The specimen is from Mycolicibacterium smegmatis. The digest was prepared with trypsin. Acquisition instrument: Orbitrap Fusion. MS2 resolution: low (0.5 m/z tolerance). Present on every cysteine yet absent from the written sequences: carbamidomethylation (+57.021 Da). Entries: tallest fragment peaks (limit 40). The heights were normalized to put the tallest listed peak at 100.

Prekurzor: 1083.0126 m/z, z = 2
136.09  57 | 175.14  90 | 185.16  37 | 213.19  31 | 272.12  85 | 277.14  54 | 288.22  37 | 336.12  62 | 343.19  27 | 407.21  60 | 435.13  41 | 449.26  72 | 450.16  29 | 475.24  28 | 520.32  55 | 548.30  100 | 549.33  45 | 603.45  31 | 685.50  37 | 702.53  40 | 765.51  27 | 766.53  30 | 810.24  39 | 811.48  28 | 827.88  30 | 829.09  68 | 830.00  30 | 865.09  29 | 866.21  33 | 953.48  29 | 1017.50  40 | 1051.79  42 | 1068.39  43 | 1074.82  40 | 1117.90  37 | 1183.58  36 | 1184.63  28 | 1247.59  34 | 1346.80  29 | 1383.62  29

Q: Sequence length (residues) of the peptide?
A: Its length is 19 residues.

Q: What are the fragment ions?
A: 175.14 y1 +R, 288.22 y2 +I, 1017.50 y8, 1247.59 y10 +DD, 1346.80 y11 +V, 866.21 y15^2, 272.12 b3 +VGD, 435.13 b4 +Y, 548.30 b5 +L, 407.21 a4, 520.32 a5, 136.09 imm(Y), 549.33 b5 M+1

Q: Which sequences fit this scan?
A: VGDYLVATVDDSTHQM[+15.9949]EIR - 0.99

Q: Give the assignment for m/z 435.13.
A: m/z 435.13: b4, the first 4 residues (VGDY), charge 1+.

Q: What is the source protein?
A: ErfK/YbiS/YcfS/YnhG family protein (MSMEI_0226, I7FVU1), residues 202 to 220; it is shared, with other genes numbering 1.